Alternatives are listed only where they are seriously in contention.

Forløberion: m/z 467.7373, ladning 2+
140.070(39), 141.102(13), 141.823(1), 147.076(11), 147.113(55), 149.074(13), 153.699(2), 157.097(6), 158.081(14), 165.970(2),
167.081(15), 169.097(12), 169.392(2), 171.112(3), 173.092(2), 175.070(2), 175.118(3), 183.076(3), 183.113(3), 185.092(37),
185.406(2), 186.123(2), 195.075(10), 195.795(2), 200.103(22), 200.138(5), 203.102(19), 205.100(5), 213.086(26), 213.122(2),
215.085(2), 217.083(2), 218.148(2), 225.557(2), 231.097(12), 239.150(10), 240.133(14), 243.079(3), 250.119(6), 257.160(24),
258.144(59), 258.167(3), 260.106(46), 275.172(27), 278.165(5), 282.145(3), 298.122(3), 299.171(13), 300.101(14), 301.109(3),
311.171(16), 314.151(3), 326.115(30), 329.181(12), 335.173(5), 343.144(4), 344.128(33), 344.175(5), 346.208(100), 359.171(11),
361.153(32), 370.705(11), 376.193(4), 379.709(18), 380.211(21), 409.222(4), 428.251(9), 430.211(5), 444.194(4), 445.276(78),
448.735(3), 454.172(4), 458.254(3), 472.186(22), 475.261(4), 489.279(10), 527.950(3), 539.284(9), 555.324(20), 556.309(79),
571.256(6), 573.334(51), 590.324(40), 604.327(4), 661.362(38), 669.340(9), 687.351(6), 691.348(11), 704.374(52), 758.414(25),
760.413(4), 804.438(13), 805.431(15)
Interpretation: ETMQVAQK
Chance of being right: 99%
Runners-up: none in contention
Elemental formula: C38H67N11O14S; Monoisotopic mass: 933.4590 Da; Precursor mass error: +1.2 ppm; From protein: DNA topoisomerase 1 (topA, A0A1Z3NAT3); Position in protein: 313-320; Organism: Bdellovibrio bacteriovorus; Neutral mass: 933.460 Da; Stretches of unproven order: E1-T2
Assignments:
m/z 147.113: y1
m/z 171.112: internal VA
m/z 200.103: internal AQ
m/z 203.102: a2
m/z 213.086: b2-H2O
m/z 231.097: b2
m/z 257.160: y2-H2O
m/z 258.144: y2-NH3
m/z 260.106: internal MQ
m/z 275.172: y2
m/z 299.171: internal QVA
m/z 329.181: y3-NH3
m/z 343.144: internal TMQ-H2O
m/z 344.128: b3-H2O
m/z 344.175: y6-NH3^2+
m/z 346.208: y3
m/z 359.171: internal MQV
m/z 361.153: internal TMQ
m/z 428.251: y4-NH3
m/z 430.211: internal MQVA
m/z 445.276: y4
m/z 472.186: b4-H2O
m/z 556.309: y5-NH3
m/z 571.256: b5-H2O
m/z 573.334: y5
m/z 687.351: y6-NH3
m/z 704.374: y6

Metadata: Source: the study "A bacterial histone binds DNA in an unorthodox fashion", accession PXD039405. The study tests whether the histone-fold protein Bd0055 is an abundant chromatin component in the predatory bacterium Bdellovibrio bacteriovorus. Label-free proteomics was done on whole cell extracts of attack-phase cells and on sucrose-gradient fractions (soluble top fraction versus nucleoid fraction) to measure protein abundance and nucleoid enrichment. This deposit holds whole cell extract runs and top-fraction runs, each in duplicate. Cleaved with trypsin. Spectra were acquired by HCD fragmentation.